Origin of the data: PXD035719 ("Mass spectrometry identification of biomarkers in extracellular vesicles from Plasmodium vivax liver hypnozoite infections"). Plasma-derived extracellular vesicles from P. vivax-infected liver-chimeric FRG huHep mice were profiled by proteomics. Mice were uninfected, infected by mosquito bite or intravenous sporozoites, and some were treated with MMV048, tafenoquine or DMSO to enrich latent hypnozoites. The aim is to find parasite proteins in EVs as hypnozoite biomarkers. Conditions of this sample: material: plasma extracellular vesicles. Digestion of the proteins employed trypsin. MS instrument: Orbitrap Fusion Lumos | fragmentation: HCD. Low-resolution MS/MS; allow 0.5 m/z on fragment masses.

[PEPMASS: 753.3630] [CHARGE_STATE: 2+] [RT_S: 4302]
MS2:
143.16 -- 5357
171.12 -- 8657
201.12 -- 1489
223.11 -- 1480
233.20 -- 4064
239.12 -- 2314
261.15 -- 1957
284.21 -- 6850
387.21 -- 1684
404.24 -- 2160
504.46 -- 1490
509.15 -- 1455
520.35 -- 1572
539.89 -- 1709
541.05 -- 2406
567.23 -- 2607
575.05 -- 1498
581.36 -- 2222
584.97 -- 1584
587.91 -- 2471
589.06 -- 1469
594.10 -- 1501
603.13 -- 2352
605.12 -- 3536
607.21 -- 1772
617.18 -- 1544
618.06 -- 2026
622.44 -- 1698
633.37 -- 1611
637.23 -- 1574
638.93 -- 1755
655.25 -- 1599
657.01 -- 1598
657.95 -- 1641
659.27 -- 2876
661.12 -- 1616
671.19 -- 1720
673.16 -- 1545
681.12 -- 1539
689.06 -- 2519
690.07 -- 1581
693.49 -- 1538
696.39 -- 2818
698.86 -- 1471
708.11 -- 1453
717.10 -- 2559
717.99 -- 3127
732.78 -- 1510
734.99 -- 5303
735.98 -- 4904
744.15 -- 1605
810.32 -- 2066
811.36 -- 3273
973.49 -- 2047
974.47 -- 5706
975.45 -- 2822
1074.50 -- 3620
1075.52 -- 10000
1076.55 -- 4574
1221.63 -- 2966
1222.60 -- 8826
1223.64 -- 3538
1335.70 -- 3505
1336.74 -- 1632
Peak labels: 404.24 y3 | 567.23 y4 | 696.39 y5 | 811.36 y6 | 974.47 y7 | 1075.52 y8 | 1222.60 y9 | 1335.70 y10 | 717.99 y11++ | 171.12 b2 | 284.21 b3 | 810.32 b7 | 387.21 y3-NH3 | 143.16 a2 | 504.46 a5 | 975.45 y7 M+1 | 1076.55 y8 M+1 | 1223.64 y9 M+1 | 1336.74 y10 M+1
Peptide: AVLFTYDQ[Deamidated]YQEK
Confidence: 98%
Modified residues: deamidation on Q8
Elemental formula: C70H100N14O23
Mass error: +1.9 ppm
Intensity explained: 46%
Bonds covered: 9 of 11
Measured neutral mass: 1504.711 Da
Stretches of unproven order: Q10-K12